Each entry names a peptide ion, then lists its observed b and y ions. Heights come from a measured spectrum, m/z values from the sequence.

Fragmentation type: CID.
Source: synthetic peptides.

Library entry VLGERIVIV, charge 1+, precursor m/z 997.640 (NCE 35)
399.224 / 3% b4
555.325 / 35% b5
599.424 / 41% y5
668.409 / 10% b6
728.466 / 4% y6
767.477 / 26% b7
785.488 / 10% y7
880.561 / 96% b8
898.572 / 100% y8

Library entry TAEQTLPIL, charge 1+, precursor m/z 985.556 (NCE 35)
302.135 / 2% b3
342.239 / 4% y3
430.193 / 5% b4
455.323 / 3% y4
531.241 / 3% b5
556.370 / 1% y5
644.325 / 100% b6
684.429 / 1% y6
741.378 / 4% b7
813.472 / 2% y7
854.462 / 20% b8
884.509 / 1% y8

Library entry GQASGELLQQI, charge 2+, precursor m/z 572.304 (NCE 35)
186.087 / 5% b2
257.124 / 13% b3
260.160 / 29% y2
344.156 / 10% b4
388.219 / 47% y3
401.178 / 4% b5
501.303 / 60% y4
530.221 / 80% b6
614.387 / 100% y5
643.305 / 50% b7
743.430 / 4% y6
756.389 / 88% b8
800.451 / 18% y7
884.447 / 68% b9
887.483 / 19% y8
958.520 / 3% y9
1012.506 / 37% b10

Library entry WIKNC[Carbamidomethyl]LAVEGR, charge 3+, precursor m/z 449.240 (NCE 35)
175.119 / 3% y1
181.095 / 1% y3^2+
230.629 / 11% y4^2+
232.140 / 21% y2
266.148 / 8% y5^2+
271.658 / 1% b4^2+
300.171 / 7% b2
322.690 / 4% y6^2+
351.673 / 15% b5^2+
361.183 / 57% y3
408.215 / 34% b6^2+
428.266 / 6% b3
443.734 / 8% b7^2+
459.727 / 4% y8^2+
460.251 / 100% y4
493.268 / 15% b8^2+
523.774 / 42% y9^2+
531.289 / 83% y5
542.309 / 4% b4
557.789 / 16% b9^2+
580.316 / 25% y10^2+
586.300 / 3% b10^2+
644.373 / 11% y6
702.339 / 9% b5
804.403 / 1% y7
815.423 / 7% b6
886.460 / 7% b7
918.446 / 1% y8
985.529 / 1% b8

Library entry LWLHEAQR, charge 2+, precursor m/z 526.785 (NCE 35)
175.119 / 4% y1
252.132 / 1% y4^2+
300.171 / 64% b2
303.178 / 4% y2
320.662 / 27% y5^2+
340.182 / 1% b5^2+
374.215 / 18% y3
377.204 / 61% y6^2+
413.255 / 11% b3
470.243 / 43% y7^2+
503.257 / 42% y4
550.314 / 12% b4
640.316 / 97% y5
679.356 / 9% b5
750.393 / 5% b6
753.400 / 100% y6
878.452 / 6% b7
939.480 / 1% y7